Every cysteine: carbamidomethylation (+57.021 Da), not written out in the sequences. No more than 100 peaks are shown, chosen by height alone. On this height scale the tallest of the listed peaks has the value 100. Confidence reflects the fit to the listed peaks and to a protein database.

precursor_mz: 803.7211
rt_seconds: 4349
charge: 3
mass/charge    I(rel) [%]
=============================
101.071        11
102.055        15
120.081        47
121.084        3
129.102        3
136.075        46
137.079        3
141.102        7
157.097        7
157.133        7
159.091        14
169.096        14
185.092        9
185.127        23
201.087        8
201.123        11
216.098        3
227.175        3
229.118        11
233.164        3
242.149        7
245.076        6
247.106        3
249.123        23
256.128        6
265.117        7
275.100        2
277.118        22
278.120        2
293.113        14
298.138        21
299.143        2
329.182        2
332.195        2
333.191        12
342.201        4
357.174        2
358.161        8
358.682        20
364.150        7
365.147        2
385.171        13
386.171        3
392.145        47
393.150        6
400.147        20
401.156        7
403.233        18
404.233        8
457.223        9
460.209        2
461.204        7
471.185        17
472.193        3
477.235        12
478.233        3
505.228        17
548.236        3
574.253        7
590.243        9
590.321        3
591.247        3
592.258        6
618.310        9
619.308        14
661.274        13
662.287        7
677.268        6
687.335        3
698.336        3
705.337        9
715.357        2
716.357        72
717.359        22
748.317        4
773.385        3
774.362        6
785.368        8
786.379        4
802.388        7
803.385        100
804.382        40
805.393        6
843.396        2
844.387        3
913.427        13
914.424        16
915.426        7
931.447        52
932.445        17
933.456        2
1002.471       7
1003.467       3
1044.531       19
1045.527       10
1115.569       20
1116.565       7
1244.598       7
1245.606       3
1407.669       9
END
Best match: FEDLLSPAEYEALQSPSEAFR(+10)
ID confidence: high
Formula: C102[13C]6H159N21[15N]4O37
Monoisotopic mass: 2408.1411 Da
Error: +0.1 ppm
Matched intensity: 72%
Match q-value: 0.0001
Neutral mass: 2408.141 Da
Annotated peaks: 101.071 = imm. Q | 102.055 = imm. E | 120.081 = imm. F | 121.084 = imm. F iso1 | 136.075 = imm. Y | 137.079 = imm. Y iso1 | 141.102 = internal PA-CO | 157.097 = internal SP-CO | 169.096 = internal PA | 185.092 = internal SP | 185.127 = y1+ | 201.087 = internal AE | 201.123 = internal LS | 216.098 = internal QS | 227.175 = internal LL | 229.118 = internal DL | 242.149 = internal LQ | 245.076 = internal ED | 249.123 = a2+ | 256.128 = internal SPA | 265.117 = internal EY-CO | 275.100 = internal EY-H2O | 277.118 = b2+ | 278.120 = b2+ iso1 | 293.113 = internal EY | 298.138 = internal PAE | 299.143 = internal PAE iso1 | 329.182 = internal LQS | 332.195 = y2+ | 342.201 = internal DLL | 358.161 = internal EDL | 358.682 = y6++ | 364.150 = a3+ | 385.171 = internal SPAE | 386.171 = internal SPAE iso1 | 392.145 = b3+ | 393.150 = b3+ iso1 | 403.233 = y3+ | 404.233 = y3+ iso1 | 457.223 = y8-H2O++ | 461.204 = internal PAEY | 477.235 = a4+ | 478.233 = a4+ iso1 | 505.228 = b4+ | 590.243 = internal PAEYE | 591.247 = internal PAEYE iso1 | 618.310 = b5+ | 619.308 = y5+ | 687.335 = b6-H2O+ | 705.337 = b6+ | 716.357 = y6+ | 717.359 = y6+ iso1 | 844.387 = y15-NH3++ | 913.427 = y8-H2O+ | 914.424 = y8-NH3+ | 915.426 = y8-NH3+ iso1 | 931.447 = y8+ | 932.445 = y8+ iso1 | 933.456 = y8+ iso2 | 1002.471 = b9+ | 1003.467 = b9+ iso1 | 1044.531 = y9+ | 1045.527 = y9+ iso1 | 1115.569 = y10+ | 1116.565 = y10+ iso1 | 1244.598 = y11+ | 1245.606 = y11+ iso1 | 1407.669 = y12+

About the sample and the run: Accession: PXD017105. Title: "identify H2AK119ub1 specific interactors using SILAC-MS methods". The sample comes from Homo sapiens. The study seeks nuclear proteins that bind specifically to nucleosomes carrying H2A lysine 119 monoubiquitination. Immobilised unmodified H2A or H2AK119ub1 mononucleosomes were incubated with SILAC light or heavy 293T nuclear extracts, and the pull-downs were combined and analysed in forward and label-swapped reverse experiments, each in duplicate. Sample details: strain: HEK293T; material: nuclear extract pull-down; extract: mononucleosome pull-down, in-gel digest; bait: H2AK119ub1 mononucleosome and unmodified H2A mononucleosome mixed. Proteolysis was carried out with trypsin. These are HCD spectra acquired on Q Exactive.